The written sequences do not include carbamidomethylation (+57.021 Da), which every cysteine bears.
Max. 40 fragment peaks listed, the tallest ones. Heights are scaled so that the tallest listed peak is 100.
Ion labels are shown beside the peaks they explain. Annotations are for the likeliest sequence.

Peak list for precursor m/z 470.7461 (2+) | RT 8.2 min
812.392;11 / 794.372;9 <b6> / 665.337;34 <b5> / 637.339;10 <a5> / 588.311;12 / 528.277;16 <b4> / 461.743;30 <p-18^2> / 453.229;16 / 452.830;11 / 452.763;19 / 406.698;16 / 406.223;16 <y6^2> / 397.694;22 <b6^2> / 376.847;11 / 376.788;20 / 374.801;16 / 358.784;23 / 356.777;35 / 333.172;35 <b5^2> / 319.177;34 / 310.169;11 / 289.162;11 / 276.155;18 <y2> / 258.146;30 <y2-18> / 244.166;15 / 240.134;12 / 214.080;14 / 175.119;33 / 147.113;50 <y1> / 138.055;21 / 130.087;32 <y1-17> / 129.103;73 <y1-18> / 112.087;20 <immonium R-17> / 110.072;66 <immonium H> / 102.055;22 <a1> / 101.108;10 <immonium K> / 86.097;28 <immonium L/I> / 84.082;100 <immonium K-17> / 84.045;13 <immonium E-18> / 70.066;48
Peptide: ERELHEK
How sure: 0.80
Competing matches: none found
Neutral mass: 939.478 Da

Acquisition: The sample was taken from Homo sapiens. Recorded for this sample: time: 7 h; method: label-free. Digested with trypsin. Acquired with HCD fragmentation.